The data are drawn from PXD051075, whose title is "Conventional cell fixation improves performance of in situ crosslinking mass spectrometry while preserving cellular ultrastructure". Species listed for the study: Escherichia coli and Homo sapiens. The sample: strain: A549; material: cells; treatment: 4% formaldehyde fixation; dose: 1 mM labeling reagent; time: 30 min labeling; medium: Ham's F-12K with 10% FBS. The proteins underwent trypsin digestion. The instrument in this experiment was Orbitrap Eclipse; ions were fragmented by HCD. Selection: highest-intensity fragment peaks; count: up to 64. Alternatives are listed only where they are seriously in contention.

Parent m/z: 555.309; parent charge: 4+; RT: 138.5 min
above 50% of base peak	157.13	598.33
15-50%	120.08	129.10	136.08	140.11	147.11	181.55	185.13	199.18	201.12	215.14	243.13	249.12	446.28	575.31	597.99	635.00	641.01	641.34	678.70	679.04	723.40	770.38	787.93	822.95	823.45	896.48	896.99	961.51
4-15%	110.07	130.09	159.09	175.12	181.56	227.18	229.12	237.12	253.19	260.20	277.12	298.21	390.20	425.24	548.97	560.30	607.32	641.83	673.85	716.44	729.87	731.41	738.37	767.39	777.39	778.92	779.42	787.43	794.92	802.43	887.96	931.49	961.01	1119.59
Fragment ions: 147.11 y(1), 260.20 y(2), 446.28 y(3), 731.41 y(6), 723.40 y(13)++, 787.43 y(14)++, 822.95 y(15)++, 548.97 y(15)+++, 896.48 y(16)++, 597.99 y(16)+++, 961.01 y(17)++, 641.01 y(17)+++, 678.70 y(18)+++, 185.13 b(2), 298.21 b(3), 129.10 y(1)-H2O, 130.09 y(1)-NH3, 778.92 y(14)-NH3++, 157.13 a(2), 199.18 int(LL-CO), 201.12 int(LD-CO), 215.14 int(LE-CO), 227.18 int(LL), 229.12 int(LD), 243.13 int(LE), 249.12 int(EF-CO), 277.12 int(EF), 390.20 int(LEF), 110.07 imm H, 120.08 imm F, 159.09 imm W, 598.33 y(16)+++ iso1, 641.34 y(17)+++ iso1, 679.04 y(18)+++ iso1, 779.42 y(14)-NH3++ iso1, 787.93 y(14)++ iso1, 823.45 y(15)++ iso1, 896.99 y(16)++ iso1, 961.51 y(17)++ iso1
ID: ALLEFAQGRPLGPHGLDWLK
Certainty: 0.98
Explained intensity: 78% | Backbone bonds with an ion: 10 of 19 | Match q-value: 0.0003 | From protein: DNA-directed RNA polymerase, mitochondrial (POLRMT, O00411) | Protein positions: 823-842 | Protein's organism: Homo sapiens | Neutral mass: 2217.207 Da